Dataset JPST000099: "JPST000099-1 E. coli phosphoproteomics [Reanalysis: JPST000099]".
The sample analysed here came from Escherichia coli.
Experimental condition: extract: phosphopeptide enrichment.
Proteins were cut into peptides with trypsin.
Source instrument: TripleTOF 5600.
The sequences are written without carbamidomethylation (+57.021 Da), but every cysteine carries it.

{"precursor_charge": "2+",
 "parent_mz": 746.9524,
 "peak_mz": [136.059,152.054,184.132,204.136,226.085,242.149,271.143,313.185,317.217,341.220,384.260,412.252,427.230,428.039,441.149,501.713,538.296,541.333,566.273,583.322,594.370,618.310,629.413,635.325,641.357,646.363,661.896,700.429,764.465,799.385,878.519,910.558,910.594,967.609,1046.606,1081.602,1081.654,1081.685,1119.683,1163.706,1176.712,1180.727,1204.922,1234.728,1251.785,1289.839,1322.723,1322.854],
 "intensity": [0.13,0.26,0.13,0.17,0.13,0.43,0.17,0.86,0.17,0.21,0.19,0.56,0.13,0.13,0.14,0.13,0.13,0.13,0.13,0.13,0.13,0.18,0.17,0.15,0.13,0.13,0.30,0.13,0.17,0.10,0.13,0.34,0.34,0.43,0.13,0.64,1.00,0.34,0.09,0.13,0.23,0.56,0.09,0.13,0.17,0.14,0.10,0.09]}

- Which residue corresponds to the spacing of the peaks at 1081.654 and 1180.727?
  A gap of 99.073 fits valine (V), residue mass 99.068.

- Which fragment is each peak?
  204.136: y2 +GK, 317.217: y3 +I, 700.429: y7, 910.558: y9 +PI, 967.609: y10 +G, 1081.654: y11 +N, 1180.727: y12 +V, 661.896: y14^2 +AA, 242.149: b3 +AVA, 313.185: b4 +A, 412.252: b5 +V, 583.322: b7 +NG, 1234.728: y13-17, 384.260: a5, 341.220: internal VAAV

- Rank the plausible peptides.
  1. AVAAVNGPIAQALIGK | firm, 99%

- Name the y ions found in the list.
  y2, y3, y7, y9, y10, y11, y12 and y14.

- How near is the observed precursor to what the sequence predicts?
  The m/z calculates to 746.9459, so the error is +8.7 ppm.

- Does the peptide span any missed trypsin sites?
  None.